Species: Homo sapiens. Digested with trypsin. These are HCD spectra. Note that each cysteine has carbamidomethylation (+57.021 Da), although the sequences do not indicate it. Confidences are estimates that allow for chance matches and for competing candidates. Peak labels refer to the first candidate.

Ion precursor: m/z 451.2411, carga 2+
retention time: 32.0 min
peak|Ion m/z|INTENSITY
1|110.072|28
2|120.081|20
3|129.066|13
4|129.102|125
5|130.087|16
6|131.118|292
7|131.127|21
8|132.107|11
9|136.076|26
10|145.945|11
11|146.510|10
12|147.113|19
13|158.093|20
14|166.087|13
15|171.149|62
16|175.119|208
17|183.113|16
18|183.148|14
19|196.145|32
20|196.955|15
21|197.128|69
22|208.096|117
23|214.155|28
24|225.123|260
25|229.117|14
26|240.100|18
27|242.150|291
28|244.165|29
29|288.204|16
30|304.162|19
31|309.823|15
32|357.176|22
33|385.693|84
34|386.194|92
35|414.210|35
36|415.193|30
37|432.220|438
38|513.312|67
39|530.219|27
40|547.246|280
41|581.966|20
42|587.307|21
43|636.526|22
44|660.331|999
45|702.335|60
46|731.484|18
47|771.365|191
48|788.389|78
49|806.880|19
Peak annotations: y1 +R 175.12 | y2 +E 304.16 | y3 +Q 432.22 | y4 +D 547.25 | y5 +L 660.33 | y6 +Q 788.39 | b2 +LQ 242.15 | y1-NH3 158.09 | y3-H2O 414.21 | y3-NH3 415.19 | y4-NH3 530.22 | y6-NH3 771.37 | y6-H2O++ 385.69 | b2-NH3 225.12 | a2 214.16 | LD internal 229.12 | QLD internal 357.18
Proposed peptides:
- LQLDQER, 99%
Modified residues: none
Elemental formula: C37H64N12O14
Theoretical neutral mass: 900.4665 Da
Precursor mass error: +1.3 ppm
Matched intensity: 70%
Bond coverage: 6 of 6
Taxon: Homo sapiens
Measured neutral mass: 900.468 Da
Stretches of unproven order: none